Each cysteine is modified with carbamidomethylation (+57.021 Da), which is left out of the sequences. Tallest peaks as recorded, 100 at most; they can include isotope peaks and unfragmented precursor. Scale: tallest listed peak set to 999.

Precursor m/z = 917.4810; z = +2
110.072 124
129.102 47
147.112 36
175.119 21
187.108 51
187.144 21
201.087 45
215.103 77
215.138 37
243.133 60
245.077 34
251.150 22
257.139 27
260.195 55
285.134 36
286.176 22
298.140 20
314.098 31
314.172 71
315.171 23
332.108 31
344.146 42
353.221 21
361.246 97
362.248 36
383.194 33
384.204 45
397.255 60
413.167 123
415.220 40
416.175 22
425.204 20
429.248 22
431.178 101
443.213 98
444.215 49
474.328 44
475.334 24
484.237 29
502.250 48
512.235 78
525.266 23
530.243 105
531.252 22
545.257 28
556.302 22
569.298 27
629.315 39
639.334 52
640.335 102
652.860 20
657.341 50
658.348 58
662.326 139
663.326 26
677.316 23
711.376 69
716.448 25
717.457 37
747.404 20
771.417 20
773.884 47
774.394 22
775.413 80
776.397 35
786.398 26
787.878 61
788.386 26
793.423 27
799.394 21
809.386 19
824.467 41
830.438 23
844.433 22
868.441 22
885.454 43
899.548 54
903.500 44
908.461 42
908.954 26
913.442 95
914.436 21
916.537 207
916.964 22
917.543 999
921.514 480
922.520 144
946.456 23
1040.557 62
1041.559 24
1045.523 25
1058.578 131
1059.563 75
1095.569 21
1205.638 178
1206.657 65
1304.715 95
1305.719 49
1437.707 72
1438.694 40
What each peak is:
147.112: y1 +K
260.195: y2 +I
397.255: y3 +H
711.376: y6 +GQE
824.467: y7 +L
921.514: y8 +P
1058.578: y9 +H
1205.638: y10 +F
1304.715: y11 +V
652.860: y11^2
215.103: b2 +VD
344.146: b3 +E
431.178: b4 +S
530.243: b5 +V
629.315: b6 +V
776.397: b7 +F
913.442: b8 +H
1437.707: b13
787.878: b14^2 +H
844.433: b15^2 +I
129.102: y1-H2O
903.500: y8-H2O
1040.557: y9-H2O
413.167: b4-H2O
512.235: b5-H2O
187.108: a2
502.250: a5
908.461: parent-H2O^2
245.077: DE internal
251.150: HI internal
257.139: FH-CO internal
285.134: FH internal
286.176: SVV internal
314.098: DES-H2O internal
332.108: DES internal
384.204: VFH internal
415.220: ESVV internal
525.266: PLGQE internal
662.326: PLGQEH internal
110.072: Imm-H
531.252: b5 iso1
663.326: PLGQEH internal iso1
788.386: b14^2 iso1
922.520: y8 iso1
1041.559: y9-H2O iso1
1305.719: y11 iso1
Assignment: VDESVVFHPLGQEHIK - 99%
Calculated monoisotopic mass: 1832.9421 Da | Intensity explained: 50% | Backbone bonds with an ion: 12 of 15 | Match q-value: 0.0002 | Protein match: Chaperone protein ClpB (clpB, Q9KU18) | Protein positions: 757-772 | Taxon: Vibrio cholerae

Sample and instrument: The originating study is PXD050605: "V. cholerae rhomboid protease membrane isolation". Sample source (organism): Vibrio cholerae O1 biovar El Tor str. N16961. Sample details: strain: N16961; material: membrane fraction; fraction: gel band 10. The peptides come from proteins digested with trypsin. Measurements were performed with Orbitrap Fusion Lumos as the instrument.